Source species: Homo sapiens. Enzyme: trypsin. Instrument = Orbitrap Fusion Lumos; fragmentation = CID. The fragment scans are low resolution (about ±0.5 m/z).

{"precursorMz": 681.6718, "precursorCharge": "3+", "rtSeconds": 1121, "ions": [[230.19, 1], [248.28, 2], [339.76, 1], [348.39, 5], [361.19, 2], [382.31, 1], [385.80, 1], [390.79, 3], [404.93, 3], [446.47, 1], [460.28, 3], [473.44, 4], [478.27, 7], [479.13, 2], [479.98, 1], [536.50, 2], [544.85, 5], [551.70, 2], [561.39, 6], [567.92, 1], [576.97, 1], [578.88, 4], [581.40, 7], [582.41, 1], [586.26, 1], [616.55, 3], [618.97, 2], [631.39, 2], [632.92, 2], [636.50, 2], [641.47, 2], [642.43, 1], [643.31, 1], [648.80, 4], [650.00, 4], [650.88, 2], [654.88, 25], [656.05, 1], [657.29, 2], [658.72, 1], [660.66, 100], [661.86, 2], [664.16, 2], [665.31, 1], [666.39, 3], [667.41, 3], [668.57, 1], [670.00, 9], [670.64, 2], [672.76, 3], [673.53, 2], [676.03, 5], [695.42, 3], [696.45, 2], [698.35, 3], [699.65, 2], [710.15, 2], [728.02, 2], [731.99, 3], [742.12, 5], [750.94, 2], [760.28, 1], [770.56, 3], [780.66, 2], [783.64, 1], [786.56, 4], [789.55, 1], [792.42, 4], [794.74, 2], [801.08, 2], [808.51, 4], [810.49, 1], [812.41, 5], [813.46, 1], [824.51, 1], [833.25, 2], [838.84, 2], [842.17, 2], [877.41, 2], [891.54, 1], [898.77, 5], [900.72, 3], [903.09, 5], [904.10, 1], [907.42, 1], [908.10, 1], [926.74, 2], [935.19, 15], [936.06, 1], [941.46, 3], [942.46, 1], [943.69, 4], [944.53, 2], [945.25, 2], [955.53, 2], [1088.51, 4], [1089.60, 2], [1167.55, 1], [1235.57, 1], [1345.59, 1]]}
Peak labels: b14++ at 935.19; b3 at 581.40; b6++ at 478.27; y5 at 561.39; b10++ at 742.12; y7 at 812.41; y9++ at 544.85; b5 at 808.51; b11++ at 792.42; y9 at 1088.51; y8 at 941.46; y4 at 460.28; y6 at 698.35; b4 at 695.42; y12++ at 731.99; b8++ at 616.55; b6 at 955.53; b13++ at 877.41; y3 at 361.19; y9 iso1 at 1089.60; b4 iso1 at 696.45; b3 iso1 at 582.41; y7 iso1 at 813.46; y8 iso1 at 942.46
Peptide matches:
1. (tmt)-HVDNIM(ox)FENHTVADR, probability 0.99
PTMs: a TMT 6/10/11-plex tag on the N-terminus and oxidation on M6 | Molecular formula: C84[13C]4H136N25[15N]O28S | Calculated mass: 2041.9843 Da | Matched intensity: 25% | Bonds covered: 12 of 14 | From protein: Nuclear protein localization protein 4 homolog (NPLOC4, Q8TAT6) | Position in protein: 222-236 | Precursor neutral mass: 2041.994 Da | Order not shown by the fragments: H1-D3